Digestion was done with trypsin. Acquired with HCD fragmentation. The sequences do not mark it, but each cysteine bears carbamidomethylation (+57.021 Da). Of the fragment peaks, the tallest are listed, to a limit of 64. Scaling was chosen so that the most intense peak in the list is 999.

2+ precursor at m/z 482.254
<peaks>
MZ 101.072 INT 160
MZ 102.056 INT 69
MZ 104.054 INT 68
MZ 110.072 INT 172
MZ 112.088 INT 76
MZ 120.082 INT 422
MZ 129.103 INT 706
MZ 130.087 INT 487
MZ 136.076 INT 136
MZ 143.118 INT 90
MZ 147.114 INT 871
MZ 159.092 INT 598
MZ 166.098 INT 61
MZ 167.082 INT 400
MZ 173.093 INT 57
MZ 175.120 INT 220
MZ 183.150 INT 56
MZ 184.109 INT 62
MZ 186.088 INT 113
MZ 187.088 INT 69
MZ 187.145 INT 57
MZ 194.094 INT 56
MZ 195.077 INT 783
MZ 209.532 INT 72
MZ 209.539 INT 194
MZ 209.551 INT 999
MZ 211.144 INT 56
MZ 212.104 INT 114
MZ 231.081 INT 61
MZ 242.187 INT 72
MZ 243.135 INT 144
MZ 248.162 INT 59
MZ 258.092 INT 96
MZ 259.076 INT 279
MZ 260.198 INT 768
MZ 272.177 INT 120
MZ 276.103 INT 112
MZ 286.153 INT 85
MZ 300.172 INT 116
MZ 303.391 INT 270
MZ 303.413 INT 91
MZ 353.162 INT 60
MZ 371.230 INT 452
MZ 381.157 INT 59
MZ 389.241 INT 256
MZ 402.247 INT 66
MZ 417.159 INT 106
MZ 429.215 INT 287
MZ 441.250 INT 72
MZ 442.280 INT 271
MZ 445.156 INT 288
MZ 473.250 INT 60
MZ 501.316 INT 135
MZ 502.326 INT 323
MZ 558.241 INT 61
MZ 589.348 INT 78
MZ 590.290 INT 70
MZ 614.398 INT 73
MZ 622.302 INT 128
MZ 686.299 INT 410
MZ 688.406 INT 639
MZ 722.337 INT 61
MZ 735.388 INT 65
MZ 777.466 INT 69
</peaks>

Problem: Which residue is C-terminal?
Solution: K = lysine.

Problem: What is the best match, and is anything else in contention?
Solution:
#1 QM[+15.9949]WLEIK: 99%

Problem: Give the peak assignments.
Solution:
147.114	y1
260.198	y2
389.241	y3
502.326	y4
688.406	y5
276.103	b2
129.103	y1-H2O
130.087	y1-NH3
242.187	y2-H2O
371.230	y3-H2O
212.104	b2-CH4SO
258.092	b2-H2O
259.076	b2-NH3
445.156	b3-NH3
558.241	b4-NH3
686.299	b5-H2O
101.072	a1
473.250	p-H2O++
243.135	int. LE
272.177	int. WL-CO
300.172	int. WL
429.215	int. WLE
102.056	imm(E)
104.054	imm(M)
159.092	imm(W)

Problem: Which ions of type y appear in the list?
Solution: y1, y2, y3, y4 and y5.